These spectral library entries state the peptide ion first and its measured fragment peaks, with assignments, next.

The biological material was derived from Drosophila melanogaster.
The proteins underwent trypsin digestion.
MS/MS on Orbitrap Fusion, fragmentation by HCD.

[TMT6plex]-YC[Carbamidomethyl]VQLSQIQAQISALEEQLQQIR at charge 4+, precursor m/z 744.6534
<peaks>
116.017 [1346]
120.081 [3359]
136.076 [1706] = immonium Y
142.087 [1337]
155.081 [1820]
159.076 [1672] = int SA
175.119 [8119] = y1
197.128 [4545]
200.103 [3791] = int QA
216.097 [2844] = int SQ
227.957 [7206]
227.967 [2817]
230.170 [2380] = whole tag
242.150 [3437] = int QL
258.109 [1323] = int EQ
288.203 [3225] = y2
296.124 [2004]
303.421 [1385]
311.135 [2165]
311.171 [2175]
326.671 [1555]
328.162 [1987] = int QAQ
353.182 [2152]
376.276 [3291]
390.699 [2148]
410.260 [2063]
424.218 [1503]
447.243 [1733]
447.742 [2153]
481.753 [1942]
505.318 [2705]
544.319 [3486] = y4
553.265 [9999] = b2
574.333 [1699]
611.333 [1399]
618.402 [1503]
652.331 [5810] = b3
657.404 [2868] = y5
666.849 [1654]
669.362 [1434]
752.397 [1378] = a4
780.391 [9208] = b4
785.461 [3174] = y6
798.491 [1781]
799.496 [2766]
804.422 [1651]
893.476 [3759] = b5
914.505 [4721] = y7
962.500 [1916] = b6-H2O
980.507 [2898] = b6
1032.542 [2400]
1043.546 [4143] = y8
1095.858 [1835]
1109.569 [2326]
1156.628 [2300] = y9
1221.646 [1406] = b8
1227.658 [1878] = y10
1314.699 [3166] = y11
1352.869 [1407]
1555.488 [1647]
1556.842 [1405]
1774.527 [1355]
1986.530 [1340]
2229.644 [1411]
</peaks>
Assignment confidence: 99%

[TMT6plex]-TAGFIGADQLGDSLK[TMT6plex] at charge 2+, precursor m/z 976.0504
<peaks>
110.071 [1376]
114.203 [429]
120.081 [879] = immonium F
136.076 [684]
143.118 [1034]
159.092 [795]
173.149 [621]
174.556 [455]
175.156 [653]
176.159 [1157]
186.153 [589]
188.160 [789]
196.256 [434]
227.959 [2604]
230.170 [9999] = whole tag
244.093 [794] = int DQ
287.191 [644]
303.223 [1577] = a1
331.217 [2494] = b1
353.048 [436]
374.261 [969] = a2
376.275 [4899] = y1
402.255 [2381] = b2
459.276 [3969] = b3
489.360 [1572] = y2
533.046 [551]
576.391 [7390] = y3
578.350 [4195] = a4
597.306 [446]
606.344 [7094] = b4
657.419 [480]
691.428 [2021]
719.429 [2712] = b5
748.440 [3952] = y5
770.552 [469]
776.449 [2935] = b6
819.484 [931]
847.486 [1318] = b7
861.525 [1491] = y6
873.919 [616]
917.454 [452]
962.516 [5533] = b8
967.044 [1824] = p-H2O^2+
971.557 [457]
972.557 [1501] = y7-NH3
979.542 [716]
989.584 [2543] = y7
1062.576 [476] = a9
1090.571 [1287] = b9
1104.609 [1443] = y8
1175.653 [1188] = y9
1203.659 [864] = b10
1218.571 [472]
1232.669 [3335] = y10
1345.755 [1109] = y11
1375.707 [2049] = b12
1462.735 [528] = b13
1549.842 [678] = y13
1555.448 [652]
1648.922 [471]
1775.933 [698]
1792.958 [1166]
1793.971 [2378]
1796.973 [673]
</peaks>
Assignment confidence: 99%

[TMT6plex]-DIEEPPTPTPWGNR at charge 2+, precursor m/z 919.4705
<peaks>
112.087 [494] = immonium R-NH3
143.118 [1679]
158.092 [490] = y1-NH3
171.113 [567]
175.119 [2277] = y1
176.159 [561]
188.159 [524]
214.155 [907]
227.960 [503]
230.169 [3815] = whole tag
242.150 [1181]
256.144 [911] = int PW-CO
272.135 [515] = y2-NH3
273.211 [1109]
284.139 [851] = int PW
296.160 [576] = int PPT
345.197 [7072] = b1
346.182 [476] = y3
359.212 [652]
371.192 [566]
376.276 [611]
430.286 [1939] = a2
458.281 [1995] = b2
488.255 [692]
494.261 [765] = int PPTPT
520.330 [490]
559.328 [1666] = a3
562.290 [473]
587.324 [6105] = b3
612.288 [1118] = y5-NH3
629.315 [1654] = y5
688.371 [2845] = a4
716.366 [7146] = b4
747.414 [537]
813.419 [1166] = b5
827.414 [1461] = y7
897.955 [1272]
910.964 [981]
1011.520 [683] = b7
1012.522 [737] = b7 iso1
1025.512 [564] = y9
1026.519 [1806]
1054.530 [1051]
1061.519 [494]
1062.522 [499]
1078.542 [1346]
1079.544 [2083]
1105.546 [1184] = y10-NH3
1106.544 [1885]
1121.489 [576]
1122.568 [5504] = y10
1123.570 [9999]
1251.614 [493] = y11
1252.612 [1328]
1337.642 [1341]
1381.653 [1041]
1494.739 [2251]
1609.768 [820]
1636.772 [603]
1663.785 [615]
1666.784 [464]
1680.806 [2497]
1683.812 [925]
1684.810 [1306]
</peaks>
Assignment confidence: 99%